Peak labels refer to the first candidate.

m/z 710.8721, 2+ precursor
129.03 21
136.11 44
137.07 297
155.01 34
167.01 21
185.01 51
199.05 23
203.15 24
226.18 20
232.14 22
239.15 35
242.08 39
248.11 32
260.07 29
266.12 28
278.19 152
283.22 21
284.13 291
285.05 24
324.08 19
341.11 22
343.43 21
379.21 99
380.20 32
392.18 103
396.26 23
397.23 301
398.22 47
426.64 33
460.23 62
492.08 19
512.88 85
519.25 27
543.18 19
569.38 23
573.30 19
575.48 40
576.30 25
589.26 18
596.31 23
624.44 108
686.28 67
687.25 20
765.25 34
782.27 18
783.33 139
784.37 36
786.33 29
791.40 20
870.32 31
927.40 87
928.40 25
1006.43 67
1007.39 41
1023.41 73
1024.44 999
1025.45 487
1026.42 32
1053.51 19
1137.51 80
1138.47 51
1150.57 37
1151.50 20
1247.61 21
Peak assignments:
mz,ion
167.01,y1-18
185.01,y1
242.08,y2
266.12,b2-18
284.13,b2
379.21,b3-18
392.18,y7(2+)
397.23,b3
398.22,b3 isotope
460.23,y4
512.88,y10(2+)
569.38,y11(2+)
589.26,y5
686.28,y6
687.25,y6 isotope
765.25,y7-18
783.33,y7
784.37,y7 isotope
870.32,y8
927.40,y9
928.40,y9 isotope
1006.43,y10-18
1024.44,y10
1025.45,y10 isotope
1137.51,y11
1138.47,y11 isotope
Candidate sequences: {"FK(+8)IPGSPPESMGR(+10)": "99%"}
Precursor error: -0.2 ppm
Intensity explained: 68%
Cleavages seen: 10 of 12
Protein's organism: Homo sapiens
Measured neutral mass: 1419.730 Da
Residues the ladder does not order: F1-K2, S10-M11

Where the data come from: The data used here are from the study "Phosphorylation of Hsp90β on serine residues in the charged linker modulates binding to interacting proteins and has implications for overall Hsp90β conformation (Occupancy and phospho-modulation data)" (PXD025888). The sample originates from Homo sapiens. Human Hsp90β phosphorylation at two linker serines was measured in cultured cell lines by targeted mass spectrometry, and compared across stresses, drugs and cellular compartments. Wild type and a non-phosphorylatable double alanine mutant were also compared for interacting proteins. The measurements were made on Orbitrap Fusion. Fragment masses are of low resolution, good to about 0.5 m/z.